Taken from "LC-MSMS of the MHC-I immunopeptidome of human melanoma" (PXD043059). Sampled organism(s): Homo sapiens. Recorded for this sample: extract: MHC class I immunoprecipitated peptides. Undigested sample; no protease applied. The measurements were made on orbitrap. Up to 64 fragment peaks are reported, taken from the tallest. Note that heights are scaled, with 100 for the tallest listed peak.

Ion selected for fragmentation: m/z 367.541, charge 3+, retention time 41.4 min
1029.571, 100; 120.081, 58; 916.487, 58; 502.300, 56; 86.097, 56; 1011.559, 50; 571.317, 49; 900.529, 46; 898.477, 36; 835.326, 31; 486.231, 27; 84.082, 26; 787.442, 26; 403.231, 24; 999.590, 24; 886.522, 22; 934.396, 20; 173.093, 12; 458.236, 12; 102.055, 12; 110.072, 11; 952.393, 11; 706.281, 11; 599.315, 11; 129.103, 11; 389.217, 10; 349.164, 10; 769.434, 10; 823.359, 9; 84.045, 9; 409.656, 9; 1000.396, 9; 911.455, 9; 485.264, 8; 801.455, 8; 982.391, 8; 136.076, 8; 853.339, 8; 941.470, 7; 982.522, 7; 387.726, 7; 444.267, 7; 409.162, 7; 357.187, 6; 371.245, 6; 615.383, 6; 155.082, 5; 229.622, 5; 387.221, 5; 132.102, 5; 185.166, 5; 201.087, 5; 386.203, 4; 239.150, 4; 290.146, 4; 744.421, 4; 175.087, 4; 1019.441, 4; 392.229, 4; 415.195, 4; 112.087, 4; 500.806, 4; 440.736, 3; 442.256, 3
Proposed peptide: AEREIVRDI, probability 99%
Calculated mass: 1099.5986 Da | Matched intensity: 49% | Backbone bonds with an ion: 7 of 8 | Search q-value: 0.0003 | Measured neutral mass: 1099.601 Da | Residues the ladder does not order: R7-D8
Peak identities:
84.05 imm(E-H2O)
86.10 imm(L/I)
102.06 imm(E)
112.09 imm(R-NH3)
132.10 y1
173.09 a2
201.09 b2
357.19 b3
386.20 y3-NH3
403.23 y3
415.20 int ERE
442.26 y7-NH3++
458.24 a4
485.26 b8++
486.23 b4
502.30 y4
571.32 a5
599.32 b5
615.38 y5
744.42 y6
900.53 y7
1011.56 y8-H2O
1029.57 y8